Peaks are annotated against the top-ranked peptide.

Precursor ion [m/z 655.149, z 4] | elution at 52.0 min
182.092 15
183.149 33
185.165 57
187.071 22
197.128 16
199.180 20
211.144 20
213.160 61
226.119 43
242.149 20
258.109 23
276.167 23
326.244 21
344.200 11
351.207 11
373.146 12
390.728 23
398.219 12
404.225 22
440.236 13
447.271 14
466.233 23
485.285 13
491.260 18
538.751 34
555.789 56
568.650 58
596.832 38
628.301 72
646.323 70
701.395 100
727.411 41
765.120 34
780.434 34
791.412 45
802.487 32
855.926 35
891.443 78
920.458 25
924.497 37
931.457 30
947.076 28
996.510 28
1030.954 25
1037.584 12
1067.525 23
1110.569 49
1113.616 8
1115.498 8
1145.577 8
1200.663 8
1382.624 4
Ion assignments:
- a2+, 185.165
- b2+, 213.160
- b3+, 326.244
- y7++, 351.207
- y4+, 404.225
- y5+, 491.260
- y7+, 701.395
- y24+++, 802.487
- y12+, 1200.663
First choice: VLLLTGKPKPTGVLGTVNKPLSATGR - 0.60

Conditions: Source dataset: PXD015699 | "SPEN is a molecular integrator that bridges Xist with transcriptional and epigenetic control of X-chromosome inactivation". Species: Mus musculus. Experimental condition: material: nuclear extract; extract: GFP-trap immunoprecipitate. The proteins had been digested by trypsin. Spectra were acquired by HCD fragmentation; the instrument was Q Exactive HF-X.